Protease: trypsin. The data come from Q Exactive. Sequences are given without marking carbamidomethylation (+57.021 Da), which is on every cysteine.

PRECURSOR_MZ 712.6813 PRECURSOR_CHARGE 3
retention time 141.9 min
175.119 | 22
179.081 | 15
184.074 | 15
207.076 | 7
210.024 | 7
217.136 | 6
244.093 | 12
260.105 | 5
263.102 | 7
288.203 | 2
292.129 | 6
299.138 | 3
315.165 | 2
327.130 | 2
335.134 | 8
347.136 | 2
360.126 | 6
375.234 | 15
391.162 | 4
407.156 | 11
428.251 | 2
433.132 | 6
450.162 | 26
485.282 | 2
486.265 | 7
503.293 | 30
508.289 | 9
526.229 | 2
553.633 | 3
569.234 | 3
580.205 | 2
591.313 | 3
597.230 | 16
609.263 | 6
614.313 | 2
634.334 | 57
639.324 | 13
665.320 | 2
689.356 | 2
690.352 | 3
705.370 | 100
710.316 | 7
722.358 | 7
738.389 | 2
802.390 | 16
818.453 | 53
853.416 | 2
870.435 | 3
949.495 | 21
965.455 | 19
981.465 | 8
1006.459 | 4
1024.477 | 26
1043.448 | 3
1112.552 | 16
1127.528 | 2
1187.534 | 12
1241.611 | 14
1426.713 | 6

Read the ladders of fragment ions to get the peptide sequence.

Precursor m/z 712.6813 at 3+ works out to 2135.022 Da neutral mass.

y series, read from the C-terminus, starting from water plus a proton (19.018):
y1 175.119: +156.101 = R
y2 288.203: +113.084 = L/I
y3 375.234: +87.031 = S
y4 503.293: +128.059 = Q
y5 634.334: +131.041 = M
y6 705.370: +71.036 = A
y7 818.453: +113.083 = L/I
y8 949.495: +131.042 = M
y9 1112.552: +163.057 = Y
y10 1241.611: +129.059 = E
y12 1426.713: +185.102 = a gap, perhaps G + K
Spacing between the final y ion and MH+: 709.32 = a stretch of undetermined residues

Stepping through the b ions from the N-terminus, beginning from a proton (1.007):
b1 207.076: +206.069 = Y with the terminal +43.01
b2 335.134: +128.058 = Q
b3 450.162: +115.028 = D
b4 597.230: +147.068 = F
b5 710.316: +113.086 = L/I
b 1024.477: +314.161 = a gap, perhaps K + W
b 1187.534: +163.057 = Y

That gives [Carbamyl]-YQDFL[185.102 Da]EYMLAMQSLR; these steps do not settle the rest. I and L are not distinguished.

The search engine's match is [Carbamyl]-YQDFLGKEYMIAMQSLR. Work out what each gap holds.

185.102 Da is GK, whose residues add up to 185.116.
The peptide's calculated mass is 2135.018 Da.

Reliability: highly likely
Peaks accounted for: {"175.119": "y1", "179.081": "a1", "207.076": "b1", "244.093": "internal QD", "260.105": "internal MQ", "263.102": "internal DF", "288.203": "y2", "315.165": "internal GKE", "335.134": "b2", "347.136": "internal MQS", "375.234": "y3", "391.162": "internal QDF", "428.251": "internal LGKE", "433.132": "b3-NH3", "450.162": "b3", "485.282": "y4-H2O", "486.265": "y4-NH3", "503.293": "y4", "569.234": "a4", "580.205": "b4-NH3", "597.230": "b4", "634.334": "y5", "705.370": "y6", "710.316": "b5", "818.453": "y7", "949.495": "y8", "981.465": "b16++", "1006.459": "b8-H2O", "1024.477": "b8", "1112.552": "y9", "1187.534": "b9", "1241.611": "y10", "1426.713": "y12"}